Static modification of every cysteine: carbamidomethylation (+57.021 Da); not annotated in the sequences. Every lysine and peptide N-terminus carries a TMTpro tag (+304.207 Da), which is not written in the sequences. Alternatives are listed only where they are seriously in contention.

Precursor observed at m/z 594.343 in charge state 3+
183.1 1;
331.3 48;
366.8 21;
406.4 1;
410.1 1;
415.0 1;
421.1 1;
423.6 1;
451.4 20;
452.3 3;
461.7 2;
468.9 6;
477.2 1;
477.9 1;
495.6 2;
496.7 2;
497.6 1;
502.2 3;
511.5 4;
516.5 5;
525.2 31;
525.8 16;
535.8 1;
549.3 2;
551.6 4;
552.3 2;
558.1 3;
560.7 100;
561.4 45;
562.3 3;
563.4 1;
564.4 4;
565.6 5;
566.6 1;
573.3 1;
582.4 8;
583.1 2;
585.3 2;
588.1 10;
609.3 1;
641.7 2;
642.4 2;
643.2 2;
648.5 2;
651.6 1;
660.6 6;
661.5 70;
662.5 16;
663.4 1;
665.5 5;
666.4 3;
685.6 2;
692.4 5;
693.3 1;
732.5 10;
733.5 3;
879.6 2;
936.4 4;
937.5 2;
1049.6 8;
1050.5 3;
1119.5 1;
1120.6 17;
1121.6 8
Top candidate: QMEGEGIAPIK (confidence 0.99)
Modified residues: only the fixed ones
Formula: C66[13C]14H135N15[15N]4O23S
Calculated mass: 1780.0050 Da
From protein: Golgin subfamily B member 1 (GOLGB1, Q14789)
Organism: Homo sapiens
Observed mass: 1780.007 Da
Explained peaks: 331.3 = y3^2+; 366.8 = y4^2+; 451.4 = y1; 452.3 = y1 iso1; 468.9 = b6^2+; 525.2 = b7^2+; 560.7 = b8^2+; 661.5 = y3; 662.5 = y3 iso1; 732.5 = y4; 733.5 = y4 iso1; 936.4 = b6; 937.5 = b6 iso1; 1049.6 = b7; 1050.5 = b7 iso1; 1120.6 = b8; 1121.6 = b8 iso1

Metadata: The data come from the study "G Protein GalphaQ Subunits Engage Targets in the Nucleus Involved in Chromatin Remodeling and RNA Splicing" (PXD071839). The biological material was derived from Homo sapiens. Experimental condition: strain: HEK293A; material: cells; extract: streptavidin pulldown of biotinylated proteins; multiplexed conditions: Galphaq(Q209L)-TurboID, Galphaq(wild type)-TurboID, TurboID-CaaX control. The enzyme used for digestion was trypsin. The instrument in this experiment was Orbitrap Fusion; ions were fragmented by CID. Low-resolution MS/MS; allow 0.5 m/z on fragment masses.